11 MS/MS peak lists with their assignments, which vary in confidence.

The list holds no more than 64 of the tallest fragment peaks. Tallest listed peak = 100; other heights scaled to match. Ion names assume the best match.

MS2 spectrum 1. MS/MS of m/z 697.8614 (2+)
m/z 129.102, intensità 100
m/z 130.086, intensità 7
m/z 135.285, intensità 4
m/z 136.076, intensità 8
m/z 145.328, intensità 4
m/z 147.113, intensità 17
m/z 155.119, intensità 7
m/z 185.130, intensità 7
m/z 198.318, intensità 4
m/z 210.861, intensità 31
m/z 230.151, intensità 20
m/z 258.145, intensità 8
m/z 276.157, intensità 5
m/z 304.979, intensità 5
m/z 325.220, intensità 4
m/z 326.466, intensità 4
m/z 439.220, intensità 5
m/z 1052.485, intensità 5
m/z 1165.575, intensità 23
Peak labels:
147.11 y1 +K
276.16 y2 +E
439.22 y3 +Y
1052.49 y9
1165.58 y10 +L
230.15 b2 +TK
129.10 y1-H2O
130.09 y1-NH3
258.15 y2-H2O
325.22 b3-H2O
136.08 Imm-Y
Peptide matches:
1. TKLENADALYEK: 90%

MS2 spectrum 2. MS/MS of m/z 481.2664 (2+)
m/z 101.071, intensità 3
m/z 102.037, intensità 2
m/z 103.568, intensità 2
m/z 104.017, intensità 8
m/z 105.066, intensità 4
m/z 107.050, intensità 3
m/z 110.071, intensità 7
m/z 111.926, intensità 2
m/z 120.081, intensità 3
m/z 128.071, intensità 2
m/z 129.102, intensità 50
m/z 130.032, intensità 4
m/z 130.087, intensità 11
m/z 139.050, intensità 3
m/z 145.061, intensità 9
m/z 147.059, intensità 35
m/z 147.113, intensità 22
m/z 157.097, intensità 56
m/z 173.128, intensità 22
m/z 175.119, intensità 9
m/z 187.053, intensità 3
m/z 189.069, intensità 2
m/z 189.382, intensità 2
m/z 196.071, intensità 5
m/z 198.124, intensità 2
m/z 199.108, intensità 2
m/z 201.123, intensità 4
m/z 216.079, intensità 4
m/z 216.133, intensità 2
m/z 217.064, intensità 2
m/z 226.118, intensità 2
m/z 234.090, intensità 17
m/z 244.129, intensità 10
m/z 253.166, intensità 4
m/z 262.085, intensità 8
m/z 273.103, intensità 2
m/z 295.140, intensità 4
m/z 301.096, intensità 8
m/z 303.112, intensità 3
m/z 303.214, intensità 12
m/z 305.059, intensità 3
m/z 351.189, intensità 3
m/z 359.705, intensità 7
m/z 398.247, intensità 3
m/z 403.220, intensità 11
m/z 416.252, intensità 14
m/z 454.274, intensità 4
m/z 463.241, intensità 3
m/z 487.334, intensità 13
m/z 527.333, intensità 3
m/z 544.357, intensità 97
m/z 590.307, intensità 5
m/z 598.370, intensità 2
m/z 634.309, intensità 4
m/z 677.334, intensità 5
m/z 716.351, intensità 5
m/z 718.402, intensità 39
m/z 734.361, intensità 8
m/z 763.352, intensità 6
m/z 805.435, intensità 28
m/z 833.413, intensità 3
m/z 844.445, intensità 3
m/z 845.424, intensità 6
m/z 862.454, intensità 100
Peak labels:
147.11 y1 +K
303.21 y2 +R
487.33 y4 +AI
544.36 y5 +G
718.40 y6 +C[+71.0371]
359.71 y6++
805.44 y7 +S
403.22 y7++
862.45 y8 +G
157.10 b2 +VG
244.13 b3 +S
130.09 y1-NH3
527.33 y5-NH3
351.19 y6-NH3++
844.45 y8-H2O
845.42 y8-NH3
226.12 b3-H2O
129.10 a2
216.13 a3
145.06 internal GS
234.09 internal SC[+71.0371]-CO
262.09 internal SC[+71.0371]
303.11 internal C[+71.0371]GA
Peptide matches:
1. VGSC[+71.0371]GAIRK: 90%

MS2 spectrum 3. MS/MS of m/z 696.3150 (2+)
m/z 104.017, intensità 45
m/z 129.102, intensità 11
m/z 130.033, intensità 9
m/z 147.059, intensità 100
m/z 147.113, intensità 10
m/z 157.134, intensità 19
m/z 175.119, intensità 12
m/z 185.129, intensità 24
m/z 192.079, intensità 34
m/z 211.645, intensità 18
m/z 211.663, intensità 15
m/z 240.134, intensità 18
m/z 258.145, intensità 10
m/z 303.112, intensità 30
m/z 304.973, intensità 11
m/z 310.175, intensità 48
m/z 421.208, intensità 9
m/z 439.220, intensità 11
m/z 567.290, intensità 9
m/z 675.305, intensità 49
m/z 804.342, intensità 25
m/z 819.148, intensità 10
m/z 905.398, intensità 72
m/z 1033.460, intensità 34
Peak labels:
175.12 y1 +R
675.31 y6
804.34 y7 +E
905.40 y8 +T
1033.46 y9 +Q
185.13 b2 +LA
157.13 a2
Peptide matches:
1. LAC[+71.0371]QTEGNEAER: 90%

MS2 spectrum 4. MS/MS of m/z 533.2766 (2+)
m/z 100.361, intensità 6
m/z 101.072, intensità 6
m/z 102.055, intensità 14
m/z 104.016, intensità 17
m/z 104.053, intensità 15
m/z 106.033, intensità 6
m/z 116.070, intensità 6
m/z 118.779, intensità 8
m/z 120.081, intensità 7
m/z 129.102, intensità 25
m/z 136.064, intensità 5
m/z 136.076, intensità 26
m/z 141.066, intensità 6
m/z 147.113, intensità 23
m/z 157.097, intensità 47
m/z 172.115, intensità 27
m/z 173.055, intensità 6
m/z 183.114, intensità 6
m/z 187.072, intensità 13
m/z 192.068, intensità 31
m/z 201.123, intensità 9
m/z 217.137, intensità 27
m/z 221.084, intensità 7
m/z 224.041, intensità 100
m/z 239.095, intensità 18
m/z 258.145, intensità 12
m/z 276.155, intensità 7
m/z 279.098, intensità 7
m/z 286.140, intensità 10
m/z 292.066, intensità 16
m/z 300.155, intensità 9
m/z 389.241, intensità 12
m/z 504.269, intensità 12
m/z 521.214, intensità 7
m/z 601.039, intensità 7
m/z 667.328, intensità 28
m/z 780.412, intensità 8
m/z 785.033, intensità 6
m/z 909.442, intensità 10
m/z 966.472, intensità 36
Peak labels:
147.11 y1 +K
276.16 y2 +E
389.24 y3 +L
504.27 y4 +D
667.33 y5 +Y
780.41 y6 +L
966.47 y8 +GE
157.10 b2 +VG
286.14 b3 +E
129.10 a2
258.15 a3
300.16 internal GEL
102.06 Imm-E
136.08 Imm-Y
Peptide matches:
1. VGELYDLEK: 99%

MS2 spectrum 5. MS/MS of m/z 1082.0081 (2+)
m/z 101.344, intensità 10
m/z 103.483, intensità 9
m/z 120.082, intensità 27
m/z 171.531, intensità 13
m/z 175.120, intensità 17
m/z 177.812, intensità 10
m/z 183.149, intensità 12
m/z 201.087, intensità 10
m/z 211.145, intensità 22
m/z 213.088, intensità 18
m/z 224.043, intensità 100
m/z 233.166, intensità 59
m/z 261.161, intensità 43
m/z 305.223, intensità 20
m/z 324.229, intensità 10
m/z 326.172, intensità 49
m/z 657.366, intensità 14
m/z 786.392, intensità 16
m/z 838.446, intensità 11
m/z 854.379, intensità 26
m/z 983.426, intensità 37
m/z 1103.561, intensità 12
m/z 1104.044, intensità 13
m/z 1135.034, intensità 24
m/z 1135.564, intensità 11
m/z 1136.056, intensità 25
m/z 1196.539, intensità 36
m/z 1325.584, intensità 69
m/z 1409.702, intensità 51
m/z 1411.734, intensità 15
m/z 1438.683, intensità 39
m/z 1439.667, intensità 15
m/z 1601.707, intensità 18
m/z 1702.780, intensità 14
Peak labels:
175.12 y1 +R
854.38 y6
983.43 y7 +E
1196.54 y9 +NV
1325.58 y10 +E
1438.68 y11 +L
1601.71 y12 +Y
1702.78 y13 +T
261.16 b2 +FI
838.45 b7
233.17 a2
201.09 internal AE
120.08 Imm-F
Peptide matches:
1. FIAETYLENVEC[+71.0371]YNEVR: 90%

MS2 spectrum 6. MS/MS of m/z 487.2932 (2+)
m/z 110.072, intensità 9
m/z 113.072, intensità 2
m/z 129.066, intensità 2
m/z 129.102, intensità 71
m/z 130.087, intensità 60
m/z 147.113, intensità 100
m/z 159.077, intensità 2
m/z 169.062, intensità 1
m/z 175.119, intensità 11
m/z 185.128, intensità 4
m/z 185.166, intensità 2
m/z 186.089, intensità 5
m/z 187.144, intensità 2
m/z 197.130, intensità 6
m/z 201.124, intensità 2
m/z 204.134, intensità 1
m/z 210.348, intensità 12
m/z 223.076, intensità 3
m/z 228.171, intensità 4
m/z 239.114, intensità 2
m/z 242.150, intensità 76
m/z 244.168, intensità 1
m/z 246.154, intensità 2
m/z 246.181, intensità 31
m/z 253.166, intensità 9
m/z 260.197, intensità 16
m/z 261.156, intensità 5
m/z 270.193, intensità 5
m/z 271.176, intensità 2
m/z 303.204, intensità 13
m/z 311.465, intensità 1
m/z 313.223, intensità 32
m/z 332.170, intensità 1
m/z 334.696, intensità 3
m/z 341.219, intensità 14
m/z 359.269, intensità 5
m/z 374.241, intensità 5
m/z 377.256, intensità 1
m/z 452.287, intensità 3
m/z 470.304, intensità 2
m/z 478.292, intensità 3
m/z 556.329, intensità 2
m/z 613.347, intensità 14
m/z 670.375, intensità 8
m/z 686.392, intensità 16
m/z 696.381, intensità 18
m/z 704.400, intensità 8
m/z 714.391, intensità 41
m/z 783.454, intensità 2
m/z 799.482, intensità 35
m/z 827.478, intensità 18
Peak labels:
147.11 y1 +K
260.20 y2 +I
704.40 y8
270.19 b2 +IR
556.33 b6
613.35 b7 +G
714.39 b8 +T
827.48 b9 +I
129.10 y1-H2O
130.09 y1-NH3
686.39 y8-H2O
253.17 b2-NH3
696.38 b8-H2O
799.48 a9
478.29 precursor-H2O++
129.07 internal GA
159.08 internal GT
186.09 internal GAG
Peptide matches:
1. IRGAGTGTIK: 98%

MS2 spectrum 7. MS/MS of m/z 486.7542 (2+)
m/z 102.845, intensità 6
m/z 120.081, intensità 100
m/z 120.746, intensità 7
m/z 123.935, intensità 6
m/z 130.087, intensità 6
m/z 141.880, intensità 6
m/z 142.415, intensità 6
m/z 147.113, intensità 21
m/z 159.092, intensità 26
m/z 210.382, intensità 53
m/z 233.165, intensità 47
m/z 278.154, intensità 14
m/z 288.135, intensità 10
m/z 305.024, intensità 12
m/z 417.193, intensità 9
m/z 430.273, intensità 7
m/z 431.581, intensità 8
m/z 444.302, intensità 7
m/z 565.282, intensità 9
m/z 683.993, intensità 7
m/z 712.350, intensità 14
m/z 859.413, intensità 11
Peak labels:
147.11 y1 +K
278.15 y2 +M
565.28 y4 +TW
712.35 y5 +F
859.41 y6 +F
130.09 y1-NH3
233.17 a2
288.14 internal TW
120.08 Imm-F
159.09 Imm-W
Peptide matches:
1. IFFTWMK: 99%

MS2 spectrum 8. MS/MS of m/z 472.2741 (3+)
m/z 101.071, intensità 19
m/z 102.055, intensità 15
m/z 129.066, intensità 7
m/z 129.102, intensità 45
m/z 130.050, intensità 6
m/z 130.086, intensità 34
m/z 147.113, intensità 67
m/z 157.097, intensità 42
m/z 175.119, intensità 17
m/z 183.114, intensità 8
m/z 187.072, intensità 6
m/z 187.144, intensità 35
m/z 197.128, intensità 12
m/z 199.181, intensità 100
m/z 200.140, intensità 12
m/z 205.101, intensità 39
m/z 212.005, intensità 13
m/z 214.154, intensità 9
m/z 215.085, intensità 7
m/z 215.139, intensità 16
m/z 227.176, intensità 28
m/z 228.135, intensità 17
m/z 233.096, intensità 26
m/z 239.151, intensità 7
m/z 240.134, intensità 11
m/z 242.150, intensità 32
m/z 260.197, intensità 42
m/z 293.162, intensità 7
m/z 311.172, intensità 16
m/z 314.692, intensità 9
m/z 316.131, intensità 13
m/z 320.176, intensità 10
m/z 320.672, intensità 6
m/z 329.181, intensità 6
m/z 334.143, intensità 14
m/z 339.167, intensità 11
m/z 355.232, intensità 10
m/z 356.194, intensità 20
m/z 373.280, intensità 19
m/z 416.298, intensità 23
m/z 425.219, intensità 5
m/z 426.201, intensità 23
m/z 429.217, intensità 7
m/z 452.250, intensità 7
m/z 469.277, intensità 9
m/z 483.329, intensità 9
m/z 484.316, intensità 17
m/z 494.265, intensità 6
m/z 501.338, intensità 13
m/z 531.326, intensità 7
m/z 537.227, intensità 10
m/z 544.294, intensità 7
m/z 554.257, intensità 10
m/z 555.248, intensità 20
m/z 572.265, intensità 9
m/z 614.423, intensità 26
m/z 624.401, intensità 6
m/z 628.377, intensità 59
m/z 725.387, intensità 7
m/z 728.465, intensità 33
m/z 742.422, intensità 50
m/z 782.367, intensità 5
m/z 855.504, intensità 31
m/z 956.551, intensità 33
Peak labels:
175.12 y1 +R
416.30 y3 +KI
531.33 y4 +D
628.38 y5 +P
314.69 y5++
742.42 y6 +N
855.50 y7 +I
956.55 y8 +T
544.29 y9++ +M
227.18 b2 +IL
200.14 y3-NH3++
725.39 y6-NH3
199.18 a2
311.17 internal TIN-H2O
316.13 internal TMT-H2O
329.18 internal TIN
334.14 internal TMT
Peptide matches:
1. ILTMTINPDKIR: 99%

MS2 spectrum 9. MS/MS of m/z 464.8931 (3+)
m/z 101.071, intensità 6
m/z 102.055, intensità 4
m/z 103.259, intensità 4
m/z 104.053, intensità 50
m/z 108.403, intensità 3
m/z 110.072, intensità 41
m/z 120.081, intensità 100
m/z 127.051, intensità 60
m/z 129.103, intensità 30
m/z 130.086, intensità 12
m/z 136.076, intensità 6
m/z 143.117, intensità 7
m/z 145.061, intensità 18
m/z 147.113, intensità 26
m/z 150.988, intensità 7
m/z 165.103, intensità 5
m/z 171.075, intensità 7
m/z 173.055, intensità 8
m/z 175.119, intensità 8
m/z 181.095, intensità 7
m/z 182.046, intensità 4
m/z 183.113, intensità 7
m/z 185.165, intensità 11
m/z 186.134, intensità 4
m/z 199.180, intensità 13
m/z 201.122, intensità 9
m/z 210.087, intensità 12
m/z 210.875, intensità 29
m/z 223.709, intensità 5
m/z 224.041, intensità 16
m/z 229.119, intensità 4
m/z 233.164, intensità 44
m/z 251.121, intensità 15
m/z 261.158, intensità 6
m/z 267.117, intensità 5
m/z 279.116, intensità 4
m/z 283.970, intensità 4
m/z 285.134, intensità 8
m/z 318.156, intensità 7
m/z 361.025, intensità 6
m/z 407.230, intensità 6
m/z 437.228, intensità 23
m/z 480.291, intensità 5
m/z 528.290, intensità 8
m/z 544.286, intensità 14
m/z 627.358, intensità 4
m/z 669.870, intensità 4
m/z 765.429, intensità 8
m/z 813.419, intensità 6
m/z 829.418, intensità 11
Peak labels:
147.11 y1 +K
407.23 y3 +M[Oxidation]L
544.29 y4 +H
829.42 y7 +DAV
173.06 b2 +GD
129.10 y1-H2O
130.09 y1-NH3
480.29 y4-CH4SO
145.06 a2
201.12 internal ID-CO
229.12 internal ID
233.16 internal FI-CO
251.12 internal MF-CO
261.16 internal FI
279.12 internal MF
104.05 Imm-M
110.07 Imm-H
120.08 Imm-F
Peptide matches:
1. GDMFIDAVHM[Oxidation]LK: 80%
2. GDM[Oxidation]FIDAVHMLK: 5%
The doubt is over which residue is modified.

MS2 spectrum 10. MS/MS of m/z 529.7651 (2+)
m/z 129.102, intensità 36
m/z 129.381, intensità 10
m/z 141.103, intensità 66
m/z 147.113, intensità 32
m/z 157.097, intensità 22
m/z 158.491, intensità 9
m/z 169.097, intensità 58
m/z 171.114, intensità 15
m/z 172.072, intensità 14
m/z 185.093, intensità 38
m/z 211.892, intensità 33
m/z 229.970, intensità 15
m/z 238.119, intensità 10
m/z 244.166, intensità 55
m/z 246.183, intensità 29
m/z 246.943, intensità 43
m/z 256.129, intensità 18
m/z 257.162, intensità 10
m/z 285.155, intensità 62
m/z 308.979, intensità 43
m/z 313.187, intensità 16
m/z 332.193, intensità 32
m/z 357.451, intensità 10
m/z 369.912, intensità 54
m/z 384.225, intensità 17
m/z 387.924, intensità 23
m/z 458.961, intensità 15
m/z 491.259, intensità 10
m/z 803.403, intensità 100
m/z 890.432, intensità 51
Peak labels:
491.26 y5
803.40 y8 +PTN
890.43 y9 +S
169.10 b2 +AP
256.13 b3 +S
238.12 b3-H2O
141.10 a2
Peptide matches:
1. APSPTNTAGSR: 90%

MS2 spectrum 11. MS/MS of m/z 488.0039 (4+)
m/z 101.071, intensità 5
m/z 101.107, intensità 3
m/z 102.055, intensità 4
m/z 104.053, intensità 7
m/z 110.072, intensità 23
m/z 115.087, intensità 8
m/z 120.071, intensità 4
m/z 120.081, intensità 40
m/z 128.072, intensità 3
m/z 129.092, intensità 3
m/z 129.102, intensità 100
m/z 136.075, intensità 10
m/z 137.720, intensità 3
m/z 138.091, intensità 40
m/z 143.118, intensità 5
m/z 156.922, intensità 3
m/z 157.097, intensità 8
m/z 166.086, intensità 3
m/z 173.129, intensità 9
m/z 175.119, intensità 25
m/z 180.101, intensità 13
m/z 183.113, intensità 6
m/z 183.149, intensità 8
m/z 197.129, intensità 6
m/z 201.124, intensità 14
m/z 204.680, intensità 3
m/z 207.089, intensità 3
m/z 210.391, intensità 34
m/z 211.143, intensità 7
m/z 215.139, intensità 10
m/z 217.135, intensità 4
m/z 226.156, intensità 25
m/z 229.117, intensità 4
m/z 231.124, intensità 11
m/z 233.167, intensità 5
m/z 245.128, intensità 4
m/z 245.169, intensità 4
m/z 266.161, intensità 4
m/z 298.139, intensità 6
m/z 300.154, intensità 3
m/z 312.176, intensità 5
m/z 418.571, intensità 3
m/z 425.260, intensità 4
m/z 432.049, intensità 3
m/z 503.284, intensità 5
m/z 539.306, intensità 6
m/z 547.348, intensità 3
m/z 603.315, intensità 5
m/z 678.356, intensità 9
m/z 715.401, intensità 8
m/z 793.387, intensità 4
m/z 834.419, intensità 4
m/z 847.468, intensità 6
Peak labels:
175.12 y1 +R
312.18 y2 +H
425.26 y3 +I
539.31 y4 +N
834.42 y7 +GTH
266.16 b2 +KH
101.11 a1
104.05 Imm-M
110.07 Imm-H
120.08 Imm-F
Peptide matches:
1. KHPFVDMIFGTHNIHR: 90%

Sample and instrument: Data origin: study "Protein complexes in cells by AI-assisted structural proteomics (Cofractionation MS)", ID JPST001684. The biological source of the sample is Bacillus subtilis subsp. subtilis str. 168. Enzymatic digestion was performed using trypsin. For these measurements the instrument was Q Exactive.